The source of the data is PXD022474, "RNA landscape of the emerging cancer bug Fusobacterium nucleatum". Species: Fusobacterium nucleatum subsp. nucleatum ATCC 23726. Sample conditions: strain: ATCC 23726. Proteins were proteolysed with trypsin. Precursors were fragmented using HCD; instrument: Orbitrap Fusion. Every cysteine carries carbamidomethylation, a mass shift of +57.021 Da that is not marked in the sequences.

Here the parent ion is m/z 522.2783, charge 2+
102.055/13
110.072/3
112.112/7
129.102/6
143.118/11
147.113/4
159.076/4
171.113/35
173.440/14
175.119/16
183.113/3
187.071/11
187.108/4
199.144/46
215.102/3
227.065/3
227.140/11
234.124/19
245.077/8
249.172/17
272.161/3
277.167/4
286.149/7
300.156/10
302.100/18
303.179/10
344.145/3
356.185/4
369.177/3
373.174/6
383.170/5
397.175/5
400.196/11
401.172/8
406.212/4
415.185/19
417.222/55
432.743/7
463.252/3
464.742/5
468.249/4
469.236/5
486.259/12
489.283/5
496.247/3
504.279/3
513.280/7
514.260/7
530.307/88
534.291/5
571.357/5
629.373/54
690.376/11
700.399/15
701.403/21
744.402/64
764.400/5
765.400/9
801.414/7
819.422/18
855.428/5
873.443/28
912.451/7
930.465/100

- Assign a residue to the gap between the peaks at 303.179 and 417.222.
  Difference 114.043, in line with asparagine (N) (residue mass 114.043).

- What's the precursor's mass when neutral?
  1042.542 Da [(m/z − 1.00728) × 2].

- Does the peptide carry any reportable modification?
  None to report.

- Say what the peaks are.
  y1+ +R at 175.119; y2+ +Q at 303.179; y3+ +N at 417.222; y4+ +I at 530.307; y5+ +V at 629.373; y6+ +D at 744.402; y7+ +E at 873.443; y8+ +G at 930.465; b2+ +LG at 171.113; b3+ +E at 300.156; b4+ +D at 415.185; b5+ +V at 514.260; y2-NH3+ at 286.149; y3-NH3+ at 400.196; y7-H2O+ at 855.428; y8-H2O+ at 912.451; b4-H2O+ at 397.175; b5-H2O+ at 496.247; a2+ at 143.118; a3+ at 272.161; a5+ at 486.259; p-H2O++ at 513.280; internal GE-CO at 159.076; internal GE at 187.071; internal DV-CO at 187.108; internal DV at 215.102; internal ED-H2O at 227.065; internal ED at 245.077; internal GED at 302.100; internal EDV at 344.145; immonium E at 102.055

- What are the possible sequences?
  LGEDVINQR [0.99]

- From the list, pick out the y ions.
  y1, y2, y3, y4, y5, y6, y7 and y8.

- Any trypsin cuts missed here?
  There are none.

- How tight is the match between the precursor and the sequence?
  With a calculated m/z of 522.2776, the error comes to +1.3 ppm.